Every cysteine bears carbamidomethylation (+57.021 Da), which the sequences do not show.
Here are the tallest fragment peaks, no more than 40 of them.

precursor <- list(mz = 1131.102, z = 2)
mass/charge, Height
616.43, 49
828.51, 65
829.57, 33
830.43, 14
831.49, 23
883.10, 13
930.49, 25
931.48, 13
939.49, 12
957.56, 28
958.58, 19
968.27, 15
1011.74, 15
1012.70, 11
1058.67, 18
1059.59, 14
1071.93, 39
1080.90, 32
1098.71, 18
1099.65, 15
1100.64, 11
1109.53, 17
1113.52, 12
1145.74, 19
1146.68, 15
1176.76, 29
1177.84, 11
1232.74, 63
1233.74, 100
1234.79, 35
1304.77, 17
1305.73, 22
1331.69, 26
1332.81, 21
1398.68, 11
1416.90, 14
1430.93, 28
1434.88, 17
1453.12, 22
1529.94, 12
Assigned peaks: 616.43 y(6); 828.51 y(8); 829.57 y(8) iso1; 831.49 b(8); 930.49 b(9); 931.48 b(9) iso1; 939.49 y(9)-18; 957.56 y(9); 958.58 y(9) iso1; 1011.74 b(10)-18; 1012.70 b(10)-18 iso1; 1058.67 y(10); 1059.59 y(10) iso1; 1098.71 b(11)-18; 1099.65 b(11)-18 iso1; 1145.74 y(11); 1146.68 y(11) iso1; 1232.74 y(12); 1304.77 b(13); 1331.69 y(13); 1332.81 y(13) iso1; 1430.93 y(14); 1529.94 y(15)
Candidate peptides:
1. LEGAFTLVVVSSTEPDTVVAAR (prob. 90%)
Cleavages seen: 9 of 21; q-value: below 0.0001; Observed mass: 2260.189 Da; Order not fixed by the main ion series: L1-L7, P15-D16, T17-R22

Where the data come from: The sample was obtained from Cutibacterium granulosum DSM 20700. The proteins were cleaved with trypsin. Mass spectrometer: Orbitrap Fusion Lumos. Fragmentation method: CID. Fragment tolerance: 0.5 m/z.